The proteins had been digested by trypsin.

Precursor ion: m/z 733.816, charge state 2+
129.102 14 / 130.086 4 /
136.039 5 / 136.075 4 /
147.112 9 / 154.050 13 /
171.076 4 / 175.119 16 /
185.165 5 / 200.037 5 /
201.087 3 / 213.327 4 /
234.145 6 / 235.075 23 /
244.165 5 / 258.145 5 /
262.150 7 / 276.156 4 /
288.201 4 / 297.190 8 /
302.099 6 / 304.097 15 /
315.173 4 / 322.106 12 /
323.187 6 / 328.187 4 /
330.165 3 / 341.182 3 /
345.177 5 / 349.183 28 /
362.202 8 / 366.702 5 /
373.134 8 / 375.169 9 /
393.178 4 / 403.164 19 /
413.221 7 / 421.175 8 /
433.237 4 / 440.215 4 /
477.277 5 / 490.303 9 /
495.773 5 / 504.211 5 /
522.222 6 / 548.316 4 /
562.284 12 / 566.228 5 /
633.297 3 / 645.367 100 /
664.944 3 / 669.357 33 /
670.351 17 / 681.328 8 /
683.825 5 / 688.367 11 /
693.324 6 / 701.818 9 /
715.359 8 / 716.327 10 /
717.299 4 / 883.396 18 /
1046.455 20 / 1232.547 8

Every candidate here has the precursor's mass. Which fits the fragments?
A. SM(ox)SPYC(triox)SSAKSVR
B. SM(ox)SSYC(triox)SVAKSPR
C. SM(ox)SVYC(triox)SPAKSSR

C, peptide SM(ox)SVYC(triox)SPAKSSR. b and y ions matched: 4 for A, 4 for B and 14 for C.

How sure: probable, 90%
What each peak is: 645.367 (y6), 349.183 (y3), 235.075 (b2), 1046.455 (y9), 403.164 (b4-H2O), 883.396 (y8), 175.119 (y1), 304.097 (b3-H2O), 322.106 (b3), 701.818 (parent-CH4SO++), 297.190 (internal PAK), 421.175 (b4), 1232.547 (y11), 262.150 (y2), 323.187 (y6++), 566.228 (b5-H2O), 366.702 (y7++), 477.277 (y4), 548.316 (y5), 393.178 (a4), 171.076 (b2-CH4SO), 136.075 (Y immonium)